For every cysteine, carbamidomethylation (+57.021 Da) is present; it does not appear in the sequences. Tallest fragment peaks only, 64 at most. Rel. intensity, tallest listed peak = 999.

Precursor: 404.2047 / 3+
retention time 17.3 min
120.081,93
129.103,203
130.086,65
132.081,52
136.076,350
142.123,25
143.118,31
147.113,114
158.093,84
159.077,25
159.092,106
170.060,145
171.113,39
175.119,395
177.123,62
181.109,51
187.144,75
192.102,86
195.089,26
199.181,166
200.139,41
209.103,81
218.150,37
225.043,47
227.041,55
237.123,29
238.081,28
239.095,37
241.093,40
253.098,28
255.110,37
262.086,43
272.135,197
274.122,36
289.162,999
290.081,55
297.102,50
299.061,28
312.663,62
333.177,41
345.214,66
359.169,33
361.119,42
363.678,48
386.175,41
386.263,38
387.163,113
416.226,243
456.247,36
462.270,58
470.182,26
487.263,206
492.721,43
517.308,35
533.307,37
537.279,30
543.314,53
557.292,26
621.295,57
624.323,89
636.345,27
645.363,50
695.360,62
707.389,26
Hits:
1) IICEAHAPSGR	almost certain
Elemental formula: C50H83N17O16S
Calculated mass: 1209.5924 Da
Precursor error: -0.1 ppm
Intensity explained: 25%
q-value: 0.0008
Measured neutral mass: 1209.592 Da
Interpreted peaks:
158.093  y1-NH3
175.119  y1
199.181  a2
312.663  y6^2
361.119  internal CEA
416.226  y4
487.263  y5
492.721  y9^2
624.323  y6
695.360  y7

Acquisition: Sample conditions: organism: Clostridium kluyveri-dominated enrichment culture; material: cell pellet; medium: mineral medium. The digestion used trypsin. Mass spectrometer Q Exactive, fragmentation HCD.